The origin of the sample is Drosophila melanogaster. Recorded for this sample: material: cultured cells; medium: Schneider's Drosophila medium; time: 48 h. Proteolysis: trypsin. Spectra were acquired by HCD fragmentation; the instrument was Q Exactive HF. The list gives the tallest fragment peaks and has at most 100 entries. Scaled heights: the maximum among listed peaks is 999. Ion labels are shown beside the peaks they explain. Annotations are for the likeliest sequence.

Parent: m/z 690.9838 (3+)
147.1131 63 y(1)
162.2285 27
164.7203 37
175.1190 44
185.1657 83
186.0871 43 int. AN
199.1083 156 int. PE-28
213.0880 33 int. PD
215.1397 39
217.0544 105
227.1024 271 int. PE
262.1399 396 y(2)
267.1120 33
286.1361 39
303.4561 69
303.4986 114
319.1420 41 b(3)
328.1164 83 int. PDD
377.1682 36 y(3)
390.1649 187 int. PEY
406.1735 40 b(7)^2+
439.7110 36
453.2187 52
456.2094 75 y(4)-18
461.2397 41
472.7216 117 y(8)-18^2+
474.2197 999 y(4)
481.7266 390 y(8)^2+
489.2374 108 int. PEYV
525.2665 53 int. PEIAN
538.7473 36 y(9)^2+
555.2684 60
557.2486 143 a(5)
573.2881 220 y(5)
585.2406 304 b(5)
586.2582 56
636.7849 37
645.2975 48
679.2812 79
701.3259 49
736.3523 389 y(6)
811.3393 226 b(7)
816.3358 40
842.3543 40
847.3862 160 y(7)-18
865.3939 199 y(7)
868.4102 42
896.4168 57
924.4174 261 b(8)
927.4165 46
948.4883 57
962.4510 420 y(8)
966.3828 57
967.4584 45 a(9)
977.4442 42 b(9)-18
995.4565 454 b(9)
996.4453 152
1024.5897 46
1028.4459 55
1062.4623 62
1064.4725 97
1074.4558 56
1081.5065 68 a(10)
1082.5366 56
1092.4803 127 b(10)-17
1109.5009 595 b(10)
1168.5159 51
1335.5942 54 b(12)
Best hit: GAW[Trp->Kynurenin]EHPEIANPEYVPDDK
Probability: 0.85
Molecular formula: C92H131N23O32
Theoretical neutral mass: 2069.9330 Da
Protein match: Calreticulin (Calr, P29413)
Position in protein: 287-304
Measured neutral mass: 2069.930 Da
Residues the ladder does not order: G1-W3, E4-H5, P6-E7